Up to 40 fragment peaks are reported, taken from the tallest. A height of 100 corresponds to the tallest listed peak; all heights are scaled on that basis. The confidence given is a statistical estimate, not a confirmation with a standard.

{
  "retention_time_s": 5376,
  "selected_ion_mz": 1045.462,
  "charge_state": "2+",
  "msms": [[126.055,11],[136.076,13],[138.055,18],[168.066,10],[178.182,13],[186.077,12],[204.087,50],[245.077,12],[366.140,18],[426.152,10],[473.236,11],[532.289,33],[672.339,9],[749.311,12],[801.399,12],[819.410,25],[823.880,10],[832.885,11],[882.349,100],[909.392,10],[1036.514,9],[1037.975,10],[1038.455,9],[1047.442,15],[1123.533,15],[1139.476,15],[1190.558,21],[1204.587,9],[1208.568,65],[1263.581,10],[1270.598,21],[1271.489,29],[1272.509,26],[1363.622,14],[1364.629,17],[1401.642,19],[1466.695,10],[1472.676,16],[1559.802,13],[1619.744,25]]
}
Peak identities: y3 +YED 426.152 | y8 882.349 | b6 672.339 | b7 +F 819.410 | b10 +PEY 1208.568 | y2-H2O 245.077 | b7-H2O 801.399 | b10-H2O 1190.558 | imm Y 136.076
Interpretation: SPLTIC[Carbamidomethyl]FPEYPGSNTYED
Match confidence: weak, 60%
Neutral mass: 2088.909 Da

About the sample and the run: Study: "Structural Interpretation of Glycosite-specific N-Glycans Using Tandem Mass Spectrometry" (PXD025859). Conditions of this sample: organism: Mus musculus; material: brain; treatment: sialidase. The enzyme used for digestion was trypsin. Peptides were fragmented with HCD and the spectra were recorded on Orbitrap Fusion Lumos.